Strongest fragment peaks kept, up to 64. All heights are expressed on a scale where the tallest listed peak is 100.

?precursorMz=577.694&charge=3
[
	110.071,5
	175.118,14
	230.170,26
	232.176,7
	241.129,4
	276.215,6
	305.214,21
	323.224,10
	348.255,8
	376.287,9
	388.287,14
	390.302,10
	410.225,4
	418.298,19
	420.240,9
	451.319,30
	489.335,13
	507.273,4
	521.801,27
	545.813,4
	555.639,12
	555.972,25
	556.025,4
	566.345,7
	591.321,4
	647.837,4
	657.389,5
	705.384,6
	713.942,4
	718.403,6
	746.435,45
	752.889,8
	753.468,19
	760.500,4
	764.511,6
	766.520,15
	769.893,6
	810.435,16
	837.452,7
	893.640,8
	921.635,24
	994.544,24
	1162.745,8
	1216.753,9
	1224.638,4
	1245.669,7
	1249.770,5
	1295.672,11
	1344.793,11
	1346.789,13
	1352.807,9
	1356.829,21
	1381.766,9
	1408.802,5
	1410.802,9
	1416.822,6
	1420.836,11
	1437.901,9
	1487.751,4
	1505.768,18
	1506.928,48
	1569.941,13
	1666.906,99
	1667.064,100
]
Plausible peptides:
* (tmtpro)-LAK(tmtpro)PM(ox)DK(tmtpro) (confidence 0.90)
Elemental formula: C59[13C]21H138N12[15N]6O20S; Monoisotopic mass: 1730.0582 Da; Intensity explained: 23%; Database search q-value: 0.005; Measured neutral mass: 1730.060 Da; Stretches of unproven order: P4-M5
Identified fragments:
  746.435 y4-CH4SO
  451.319 y1
  921.635 b3
  305.214 tag ion
  418.298 b1
  810.435 y4
  489.335 b2
  390.302 a1
  1216.753 b6-CH4SO
  893.640 a3
  566.345 y2
  1249.770 y6-CH4SO
  657.389 y6^2

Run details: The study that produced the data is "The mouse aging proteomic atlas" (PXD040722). The sample was obtained from Mus musculus. Experimental condition: strain: C57BL/6J; genotype: wild type; mixed in run: ages 6, 15, 24 and 30 months. Peptides were generated by digestion with trypsin. The data come from Orbitrap Fusion Lumos.